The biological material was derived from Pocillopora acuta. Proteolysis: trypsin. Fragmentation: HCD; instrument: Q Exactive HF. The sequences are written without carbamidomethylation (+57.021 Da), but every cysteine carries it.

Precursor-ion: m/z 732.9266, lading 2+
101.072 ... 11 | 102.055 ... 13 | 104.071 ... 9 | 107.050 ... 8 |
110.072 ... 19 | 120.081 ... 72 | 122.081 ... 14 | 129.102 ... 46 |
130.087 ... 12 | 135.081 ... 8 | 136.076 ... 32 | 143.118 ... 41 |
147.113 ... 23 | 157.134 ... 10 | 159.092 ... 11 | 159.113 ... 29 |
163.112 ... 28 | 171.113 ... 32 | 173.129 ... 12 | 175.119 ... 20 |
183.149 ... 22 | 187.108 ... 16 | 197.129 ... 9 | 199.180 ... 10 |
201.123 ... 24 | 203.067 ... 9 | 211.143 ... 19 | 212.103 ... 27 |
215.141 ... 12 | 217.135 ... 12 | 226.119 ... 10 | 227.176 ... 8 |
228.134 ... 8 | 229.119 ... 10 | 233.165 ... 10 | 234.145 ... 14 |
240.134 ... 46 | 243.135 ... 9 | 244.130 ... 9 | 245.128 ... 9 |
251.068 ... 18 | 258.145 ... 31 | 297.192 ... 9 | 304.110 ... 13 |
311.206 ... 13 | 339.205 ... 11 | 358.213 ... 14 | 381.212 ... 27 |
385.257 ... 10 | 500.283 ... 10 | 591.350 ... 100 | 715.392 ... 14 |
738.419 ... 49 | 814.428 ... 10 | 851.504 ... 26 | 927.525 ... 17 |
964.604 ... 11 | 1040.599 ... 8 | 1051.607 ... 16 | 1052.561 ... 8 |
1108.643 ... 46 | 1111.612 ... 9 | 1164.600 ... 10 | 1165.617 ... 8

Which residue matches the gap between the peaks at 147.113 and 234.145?
Observed difference: 87.032. Matching residue: serine (S). Residue mass: 87.032.

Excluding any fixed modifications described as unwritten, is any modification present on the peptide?
No, there is none to report.

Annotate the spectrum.
147.113 y(1) | 234.145 y(2) | 381.212 y(3) | 591.350 y(5) | 738.419 y(6) | 851.504 y(7) | 1108.643 y(10) | 171.113 b(2) | 258.145 b(3) | 129.102 y(1)-18 | 130.087 y(1)-17 | 240.134 b(3)-18 | 339.205 b(4)-18 | 143.118 a(2) | 159.113 internal SV-28 | 173.129 internal LS-28 | 183.149 internal PL-28 | 187.108 internal SV | 199.180 internal LL-28 | 201.123 internal LS | 211.143 internal PL | 217.135 internal FP-28 | 226.119 internal SVG-18 | 227.176 internal LL | 244.130 internal SVG | 245.128 internal FP | 358.213 internal LFP | 120.081 immonium F

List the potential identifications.
GLSVGSLLFPLFSK
Est. probability: 99%